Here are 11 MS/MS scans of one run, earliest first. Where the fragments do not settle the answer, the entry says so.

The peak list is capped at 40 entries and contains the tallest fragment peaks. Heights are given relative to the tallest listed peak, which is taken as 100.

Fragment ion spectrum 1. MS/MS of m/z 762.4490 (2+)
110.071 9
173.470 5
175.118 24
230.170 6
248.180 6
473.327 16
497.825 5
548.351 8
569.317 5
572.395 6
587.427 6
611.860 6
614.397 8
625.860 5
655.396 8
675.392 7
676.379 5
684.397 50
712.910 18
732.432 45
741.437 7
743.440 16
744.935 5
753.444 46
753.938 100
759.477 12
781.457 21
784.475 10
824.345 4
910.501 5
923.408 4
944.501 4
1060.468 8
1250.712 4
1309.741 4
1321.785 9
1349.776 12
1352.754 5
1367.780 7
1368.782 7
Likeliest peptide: (+229.16)-K(+229.16)GDEVQIVR plus a sodium ion in place of a proton (+21.982 Da), site not determined (0.90)
From protein: 60S ribosomal protein L26-like protein (CTHT_0007360, G0RYN9)
Peak labels: 175.118 y1+, 230.170 tag ion, 569.317 b6++, 587.427 b1+, 614.397 y5+, 625.860 b7++, 675.392 b8++, 743.440 y6+, 753.444 precursor-H2O++, 753.938 precursor-NH3++, 781.457 b3+, 910.501 b4+, 1250.712 b7+, 1321.785 a8+, 1349.776 b8+

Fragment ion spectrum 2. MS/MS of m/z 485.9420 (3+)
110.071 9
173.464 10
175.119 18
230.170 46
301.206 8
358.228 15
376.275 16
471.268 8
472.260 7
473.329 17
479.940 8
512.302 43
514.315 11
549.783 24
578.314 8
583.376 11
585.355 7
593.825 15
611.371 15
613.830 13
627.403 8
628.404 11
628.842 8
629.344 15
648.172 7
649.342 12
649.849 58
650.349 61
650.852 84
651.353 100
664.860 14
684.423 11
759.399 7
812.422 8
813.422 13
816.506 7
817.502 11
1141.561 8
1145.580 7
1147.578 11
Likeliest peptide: (+229.16)-AAAALGSGETK(+229.16) with a sodium ion in place of a proton (+21.982 Da); the site is not settled (0.40)
Peak labels: 230.170 tag ion, 301.206 b1+, 376.275 y1+, 479.940 precursor-H2O+++, 514.315 b4+, 578.314 y10++, 627.403 b5+, 684.423 b6+

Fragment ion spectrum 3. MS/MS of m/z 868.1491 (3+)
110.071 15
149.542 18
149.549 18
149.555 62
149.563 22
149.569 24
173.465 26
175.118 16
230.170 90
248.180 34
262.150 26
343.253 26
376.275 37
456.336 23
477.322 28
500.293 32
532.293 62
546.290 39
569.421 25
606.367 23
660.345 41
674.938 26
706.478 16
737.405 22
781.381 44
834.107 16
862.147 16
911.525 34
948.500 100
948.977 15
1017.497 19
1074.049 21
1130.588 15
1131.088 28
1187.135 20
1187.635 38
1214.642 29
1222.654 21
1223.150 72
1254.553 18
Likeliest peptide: (+229.16)-IILHLK(+229.16)D(+57.02)EQTDYLNESR (0.70)
Peak labels: 110.071 imm H, 175.118 y1+, 230.170 tag ion, 262.150 y2+, 343.253 b1+, 456.336 b2+, 569.421 b3+, 674.938 b7++, 706.478 b4+, 781.381 y6+, 862.147 precursor-H2O+++, 911.525 b11++, 948.977 y13++, 1017.497 y14++, 1074.049 y15++, 1130.588 y16++, 1131.088 y16++ M+1, 1254.553 y10+

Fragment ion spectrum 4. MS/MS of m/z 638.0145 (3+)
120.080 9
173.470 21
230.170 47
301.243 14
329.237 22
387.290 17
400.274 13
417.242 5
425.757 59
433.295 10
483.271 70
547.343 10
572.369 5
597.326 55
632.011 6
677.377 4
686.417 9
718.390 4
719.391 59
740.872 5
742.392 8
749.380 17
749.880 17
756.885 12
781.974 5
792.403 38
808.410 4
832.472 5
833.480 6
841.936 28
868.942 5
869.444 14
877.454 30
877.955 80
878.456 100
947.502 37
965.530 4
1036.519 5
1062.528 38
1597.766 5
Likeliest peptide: no confident match

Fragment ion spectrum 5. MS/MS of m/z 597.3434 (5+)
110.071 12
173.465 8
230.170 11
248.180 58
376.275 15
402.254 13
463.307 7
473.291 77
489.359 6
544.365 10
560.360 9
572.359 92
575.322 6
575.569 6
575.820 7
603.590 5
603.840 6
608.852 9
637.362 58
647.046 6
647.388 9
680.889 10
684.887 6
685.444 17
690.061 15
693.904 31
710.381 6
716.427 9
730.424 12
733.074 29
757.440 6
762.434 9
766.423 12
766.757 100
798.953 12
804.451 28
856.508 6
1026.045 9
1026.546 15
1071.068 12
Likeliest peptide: (+229.16)-TAAVITEESVHLGFETFSK(+229.16)VK(+229.16) with an M+2 precursor (0.90)
Elemental formula: C128[13C]12H225N28[15N]3O39
From protein: Uncharacterized protein (CTHT_0004720, G0RXY4)
Residues whose order the peaks leave open: T1-A2, T6-V20
Peak labels: 110.071 imm H, 230.170 tag ion, 376.275 y1+, 402.254 b2+, 473.291 b3+, 544.365 a4+, 572.359 b4+, 685.444 b5+

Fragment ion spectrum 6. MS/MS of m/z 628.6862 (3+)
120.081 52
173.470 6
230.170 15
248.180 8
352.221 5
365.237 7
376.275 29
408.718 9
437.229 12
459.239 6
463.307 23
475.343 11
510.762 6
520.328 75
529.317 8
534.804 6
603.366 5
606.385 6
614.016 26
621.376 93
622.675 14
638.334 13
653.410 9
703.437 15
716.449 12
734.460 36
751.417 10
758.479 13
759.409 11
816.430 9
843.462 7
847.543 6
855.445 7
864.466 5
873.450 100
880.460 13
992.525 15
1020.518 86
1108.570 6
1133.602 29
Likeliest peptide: (+229.16)-TSGYIEIDAPMVK(+229.16) with an M+2 precursor (0.90)
Elemental formula: C79[13C]8H142N16[15N]2O25S
From protein: MYND-type domain-containing protein (CTHT_0018760, G0S2W8)
Residues whose order the peaks leave open: T1-Y4, I7-D8
Peak labels: 230.170 tag ion, 352.221 y4++, 376.275 y1+, 475.343 y2+, 606.385 y3+, 638.334 b4+, 703.437 y4+, 751.417 b5+, 880.460 b6+, 1108.570 b8+

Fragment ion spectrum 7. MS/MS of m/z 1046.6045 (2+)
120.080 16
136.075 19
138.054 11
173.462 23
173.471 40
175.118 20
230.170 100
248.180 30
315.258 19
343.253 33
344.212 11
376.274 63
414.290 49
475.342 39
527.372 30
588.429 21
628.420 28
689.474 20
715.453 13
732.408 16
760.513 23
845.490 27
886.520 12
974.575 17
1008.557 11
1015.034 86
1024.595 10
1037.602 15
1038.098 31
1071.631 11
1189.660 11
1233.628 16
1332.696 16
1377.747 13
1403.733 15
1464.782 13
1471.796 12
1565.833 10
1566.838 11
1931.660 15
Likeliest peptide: (+229.16)-IALTSGNW(+31.99)EVATIVK(+229.16) (0.90)
Elemental formula: C89[13C]8H160N20[15N]2O28
From protein: Probable dipeptidyl-aminopeptidase B (CTHT_0021920, G0S3Y9)
Residues whose order the peaks leave open: G6-N7, W8-E9
Peak labels: 230.170 tag ion, 315.258 a1+, 343.253 b1+, 376.274 y1+, 414.290 b2+, 475.342 y2+, 527.372 b3+, 588.429 y3+, 628.420 b4+, 689.474 y4+, 715.453 b5+, 760.513 y5+, 886.520 b7+, 1037.602 precursor-H2O++, 1038.098 precursor-NH3++, 1189.660 y8-NH3+, 1233.628 b9+, 1332.696 b10+, 1377.747 y10+, 1403.733 b11+, 1464.782 y11+, 1565.833 y12+, 1566.838 y12+ M+1

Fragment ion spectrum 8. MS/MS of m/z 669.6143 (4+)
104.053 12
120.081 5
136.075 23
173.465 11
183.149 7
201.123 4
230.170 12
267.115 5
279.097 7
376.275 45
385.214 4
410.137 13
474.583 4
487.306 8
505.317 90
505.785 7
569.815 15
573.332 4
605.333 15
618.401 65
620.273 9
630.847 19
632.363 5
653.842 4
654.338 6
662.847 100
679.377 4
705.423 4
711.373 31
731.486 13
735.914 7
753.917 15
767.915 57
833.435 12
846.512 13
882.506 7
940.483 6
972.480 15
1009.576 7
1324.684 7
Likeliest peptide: (+229.16)-M(+15.99)LAAHLQQADPIMYDIIEK(+229.16) with an M+1 precursor (0.99)
Elemental formula: C114[13C]8H198N26[15N]2O34S2
From protein: Serine hydroxymethyltransferase (CTHT_0047070, G0S9T2)
Residues whose order the peaks leave open: M1-A4
Peak labels: 104.053 imm M, 136.075 imm Y, 230.170 tag ion, 279.097 int YD, 376.275 y1+, 385.214 b5++, 410.137 int MYD, 487.306 y2-H2O+, 505.317 y2+, 505.785 b7++, 569.815 b8++, 605.333 b9++, 618.401 y3+, 620.273 int PIMYD, 632.363 b4+, 653.842 b10-H2O++, 654.338 b10-NH3++, 662.847 b10++, 705.423 b5-CH4SO+, 711.373 b11++, 731.486 y4+, 767.915 b12++, 833.435 b13++, 846.512 y5+, 882.506 b6+, 972.480 b15++, 1009.576 y6+, 1324.684 b10+

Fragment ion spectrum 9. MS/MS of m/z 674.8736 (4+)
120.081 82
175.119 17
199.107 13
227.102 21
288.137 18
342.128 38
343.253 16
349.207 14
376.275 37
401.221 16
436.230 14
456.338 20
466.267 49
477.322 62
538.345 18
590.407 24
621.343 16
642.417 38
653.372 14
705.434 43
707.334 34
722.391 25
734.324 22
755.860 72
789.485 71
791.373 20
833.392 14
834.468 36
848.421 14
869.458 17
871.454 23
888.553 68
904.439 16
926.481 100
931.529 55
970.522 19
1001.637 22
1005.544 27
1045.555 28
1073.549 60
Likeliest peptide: (+229.16)-IIWFVILAPHDNEQHDLLHR with an M+1 precursor (0.99)
Elemental formula: C123[13C]4H192N33[15N]O31
From protein: 26S proteasome regulatory subunit rpn5-like protein (CTHT_0014020, G0S1L4)
Residues whose order the peaks leave open: H10-H15, L17-H19
Peak labels: 120.081 imm F, 175.119 y1+, 343.253 b1+, 456.338 b2+, 538.345 y4+, 642.417 b3+, 653.372 y5+, 707.334 y11++, 755.860 y12++, 789.485 b4+, 791.373 y13++, 888.553 b5+, 1001.637 b6+

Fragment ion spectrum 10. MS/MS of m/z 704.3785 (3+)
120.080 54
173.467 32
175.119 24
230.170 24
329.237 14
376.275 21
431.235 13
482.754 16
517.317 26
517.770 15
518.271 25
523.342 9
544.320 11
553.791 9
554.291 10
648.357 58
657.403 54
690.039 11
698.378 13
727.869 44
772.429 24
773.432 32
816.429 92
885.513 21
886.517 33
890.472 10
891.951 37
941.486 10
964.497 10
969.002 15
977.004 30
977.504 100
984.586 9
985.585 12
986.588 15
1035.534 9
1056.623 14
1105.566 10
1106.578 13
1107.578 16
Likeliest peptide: unassigned

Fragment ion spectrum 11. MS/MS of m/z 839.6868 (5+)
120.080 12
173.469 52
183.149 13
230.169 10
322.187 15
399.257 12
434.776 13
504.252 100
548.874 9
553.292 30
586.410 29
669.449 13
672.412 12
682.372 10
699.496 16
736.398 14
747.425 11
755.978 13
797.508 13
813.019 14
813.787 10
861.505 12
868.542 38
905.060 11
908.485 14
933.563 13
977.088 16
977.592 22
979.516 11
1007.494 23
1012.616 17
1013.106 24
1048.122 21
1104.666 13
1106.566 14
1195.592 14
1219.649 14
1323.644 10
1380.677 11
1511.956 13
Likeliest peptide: (+229.16)-HADPIEDVLPLPSGTTLLAASGNAISVLDLVAAK(+229.16)PLR with an M+1 precursor (0.90)
Elemental formula: C183[13C]8H320N46[15N]2O56
From protein: U3 small nucleolar RNA-associated protein 15 C-terminal domain-containing protein (CTHT_0063870, G0SEI5)
Residues whose order the peaks leave open: H1-D3, P4-D7, P10-L17, N23-I25, S26-D29, L30-R37
Peak labels: 230.169 tag ion, 399.257 int TLLA, 504.252 b7++, 548.874 y8++, 553.292 b3+, 755.978 y12++, 905.060 y15++, 933.563 y16++, 977.088 y17++, 977.592 y17++ M+1, 1007.494 b7+, 1048.122 y19++, 1104.666 y20++, 1106.566 b8+, 1219.649 b9+

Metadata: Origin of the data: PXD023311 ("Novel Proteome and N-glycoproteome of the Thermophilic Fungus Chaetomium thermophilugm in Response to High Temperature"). The sample comes from Thermochaetoides thermophila. Experimental condition: strain: CGMCC 3.17990; material: mycelium; medium: CCM medium; time: 3 days growth; temperature: 30, 50 and 55 °C mixed in one TMT set; fraction: 2. The protein sample was treated with trypsin for digestion. MS/MS on Q Exactive Plus, fragmentation by HCD.